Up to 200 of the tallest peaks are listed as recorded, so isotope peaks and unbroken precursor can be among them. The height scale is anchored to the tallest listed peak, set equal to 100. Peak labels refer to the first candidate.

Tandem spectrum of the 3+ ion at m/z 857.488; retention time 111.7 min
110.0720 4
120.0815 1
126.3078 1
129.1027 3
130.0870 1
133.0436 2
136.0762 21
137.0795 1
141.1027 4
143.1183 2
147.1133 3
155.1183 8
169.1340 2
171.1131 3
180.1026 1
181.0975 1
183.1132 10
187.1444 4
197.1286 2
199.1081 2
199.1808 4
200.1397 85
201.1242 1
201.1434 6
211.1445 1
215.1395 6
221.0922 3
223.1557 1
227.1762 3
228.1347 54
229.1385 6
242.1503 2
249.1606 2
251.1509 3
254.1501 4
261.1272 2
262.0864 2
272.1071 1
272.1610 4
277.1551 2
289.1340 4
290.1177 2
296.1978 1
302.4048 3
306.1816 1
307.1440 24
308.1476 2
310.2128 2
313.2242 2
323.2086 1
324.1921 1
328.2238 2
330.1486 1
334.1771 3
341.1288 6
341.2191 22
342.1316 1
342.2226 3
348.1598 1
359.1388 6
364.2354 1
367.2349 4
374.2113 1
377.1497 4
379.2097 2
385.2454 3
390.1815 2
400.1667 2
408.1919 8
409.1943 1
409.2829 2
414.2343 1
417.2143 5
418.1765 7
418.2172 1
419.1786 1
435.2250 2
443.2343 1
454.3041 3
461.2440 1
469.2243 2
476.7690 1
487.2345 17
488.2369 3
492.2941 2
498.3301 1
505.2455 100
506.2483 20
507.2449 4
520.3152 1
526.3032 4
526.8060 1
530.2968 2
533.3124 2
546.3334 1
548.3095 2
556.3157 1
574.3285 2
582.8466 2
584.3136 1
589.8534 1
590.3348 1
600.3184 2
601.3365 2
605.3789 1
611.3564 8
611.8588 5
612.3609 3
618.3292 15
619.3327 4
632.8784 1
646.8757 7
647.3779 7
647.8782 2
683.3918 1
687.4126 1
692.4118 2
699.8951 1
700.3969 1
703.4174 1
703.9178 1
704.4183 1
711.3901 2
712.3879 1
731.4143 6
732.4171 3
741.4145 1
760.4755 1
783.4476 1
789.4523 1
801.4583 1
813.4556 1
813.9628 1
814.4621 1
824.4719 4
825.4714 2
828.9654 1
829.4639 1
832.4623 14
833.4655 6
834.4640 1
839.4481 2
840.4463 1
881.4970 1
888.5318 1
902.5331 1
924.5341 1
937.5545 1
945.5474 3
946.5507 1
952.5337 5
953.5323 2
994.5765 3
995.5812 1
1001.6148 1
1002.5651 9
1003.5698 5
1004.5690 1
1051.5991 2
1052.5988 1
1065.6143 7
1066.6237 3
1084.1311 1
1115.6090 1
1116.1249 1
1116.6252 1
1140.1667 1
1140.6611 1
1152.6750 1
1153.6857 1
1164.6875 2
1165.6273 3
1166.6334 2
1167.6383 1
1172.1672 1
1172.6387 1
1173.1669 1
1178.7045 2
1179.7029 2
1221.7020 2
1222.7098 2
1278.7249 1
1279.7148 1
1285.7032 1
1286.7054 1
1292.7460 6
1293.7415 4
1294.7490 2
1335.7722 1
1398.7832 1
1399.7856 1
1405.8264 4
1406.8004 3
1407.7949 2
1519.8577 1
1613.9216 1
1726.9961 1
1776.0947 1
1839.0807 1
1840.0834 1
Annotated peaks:
immonium H	110.0720
y1-H2O	129.1027
y1-NH3	130.0870
immonium C(cam)	133.0436
immonium Y	136.0762
immonium Y iso1	137.0795
LG-CO internal	143.1183
y1	147.1133
LG internal	171.1131
PT-H2O internal	181.0975
SL-H2O internal	183.1132
IT-CO internal	187.1444
IT-H2O internal	197.1286
PT internal	199.1081
II-CO internal	199.1808
a2	200.1397
SL internal	201.1242
a2 iso1	201.1434
IP internal	211.1445
IT internal	215.1395
YG internal	221.0922
LH-CO internal	223.1557
II internal	227.1762
b2	228.1347
b2 iso1	229.1385
LGA internal	242.1503
LY-CO internal	249.1606
LH internal	251.1509
GIT-H2O internal	254.1501
LM[Oxidation] internal	261.1272
TC[Carbamidomethyl] internal	262.0864
GIT internal	272.1610
LY internal	277.1551
y2-H2O	289.1340
y2-NH3	290.1177
y2	307.1440
y2 iso1	308.1476
ITL-H2O internal	310.2128
a3	313.2242
b3-H2O	323.2086
b3-NH3	324.1921
ITL internal	328.2238
LM[Oxidation]S-H2O internal	330.1486
LYG internal	334.1771
PTC[Carbamidomethyl]-H2O internal	341.1288
b3	341.2191
PTC[Carbamidomethyl]-H2O internal iso1	342.1316
b3 iso1	342.2226
LM[Oxidation]S internal	348.1598
PTC[Carbamidomethyl] internal	359.1388
LLH internal	364.2354
ILM[Oxidation] internal	374.2113
HLGA internal	379.2097
GITL internal	385.2454
y3-H2O	390.1815
y3	408.1919
y3 iso1	409.1943
YGIT internal	435.2250
b4	454.3041
ILM[Oxidation]S internal	461.2440
y4-H2O	487.2345
y4-H2O iso1	488.2369
y4	505.2455
y4 iso1	506.2483
b9++	526.3032
b9++ iso1	526.8060
b10-NH3++	574.3285
b10++	582.8466
b5-NH3	584.3136
y5-H2O	600.3184
b5	601.3365
b11++	611.3564
b11++ iso1	611.8588
b11++ iso2	612.3609
y5	618.3292
y5 iso1	619.3327
b12++	646.8757
b12++ iso1	647.3779
b12++ iso2	647.8782
b13++	703.4174
b13++ iso1	703.9178
b13++ iso2	704.4183
y6	731.4143
y6 iso1	732.4171
b7-H2O	783.4476
b7	801.4583
b15++	813.4556
b15++ iso1	813.9628
b15++ iso2	814.4621
y15++	828.9654
y15++ iso1	829.4639
y7	832.4623
y7 iso1	833.4655
y7 iso2	834.4640
y8	945.5474
y8 iso1	946.5507
y9	1002.5651
y9 iso1	1003.5698
y9 iso2	1004.5690
b9	1051.5991
b9 iso1	1052.5988
y21-CH4SO++	1140.1667
y21-CH4SO++ iso1	1140.6611
b10	1164.6875
y10	1165.6273
y10 iso1	1166.6334
y10 iso2	1167.6383
y21++	1172.1672
b11	1221.7020
b11 iso1	1222.7098
y11	1278.7249
b12	1292.7460
b12 iso1	1293.7415
b12 iso2	1294.7490
b13	1405.8264
y14	1519.8577
Likeliest peptide: NIILM[Oxidation]SLLHLGALYGITLIPTC[Carbamidomethyl]K 0.99
Modified residues: oxidation on M5 and carbamidomethylation on C22
Molecular formula: C118H200N28O31S2
Monoisotopic mass: 2569.4376 Da
Backbone bonds with an ion: 20 of 22
Protein match: Stearoyl-CoA desaturase (SCD, O00767)
Residues: 75-97
Protein's organism: Homo sapiens

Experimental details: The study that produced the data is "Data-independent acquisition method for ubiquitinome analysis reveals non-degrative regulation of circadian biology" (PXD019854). The analysed material came from Homo sapiens. Enzymatic digestion was performed using trypsin. How were the spectra acquired? On Q Exactive, using HCD.